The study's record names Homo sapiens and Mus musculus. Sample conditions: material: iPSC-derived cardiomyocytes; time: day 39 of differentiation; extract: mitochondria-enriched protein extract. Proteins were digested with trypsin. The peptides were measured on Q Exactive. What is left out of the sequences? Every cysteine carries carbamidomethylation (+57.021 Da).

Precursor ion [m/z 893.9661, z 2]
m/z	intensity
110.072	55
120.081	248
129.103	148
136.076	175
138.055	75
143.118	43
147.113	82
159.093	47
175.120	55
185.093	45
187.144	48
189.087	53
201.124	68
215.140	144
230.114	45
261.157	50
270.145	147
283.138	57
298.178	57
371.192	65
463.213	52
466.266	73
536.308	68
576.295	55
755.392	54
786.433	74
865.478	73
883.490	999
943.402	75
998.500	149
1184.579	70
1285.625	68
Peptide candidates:
1. TSVTLTWDPPLLDGGSK | firm, 99%
Formula: C80H127N19O27 | Calculated monoisotopic mass: 1785.9149 Da | Precursor mass error: +1.5 ppm | Matched intensity: 69% | Backbone bonds with an ion: 9 of 16 | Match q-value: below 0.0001 | Protein match: Titin (TTN, Q8WZ42) | Organism: Homo sapiens | Measured neutral mass: 1785.918 Da
Peak annotations: 129.103 -> y1-H2O, 147.113 -> y1, 159.093 -> immonium W, 187.144 -> internal TL-CO, 189.087 -> b2, 201.124 -> internal VT, 215.140 -> internal TL, 270.145 -> b3-H2O, 371.192 -> b4-H2O, 463.213 -> y5, 536.308 -> internal PPLLD, 576.295 -> y6, 786.433 -> y8, 865.478 -> y9-H2O, 883.490 -> y9, 998.500 -> y10, 1184.579 -> y11, 1285.625 -> y12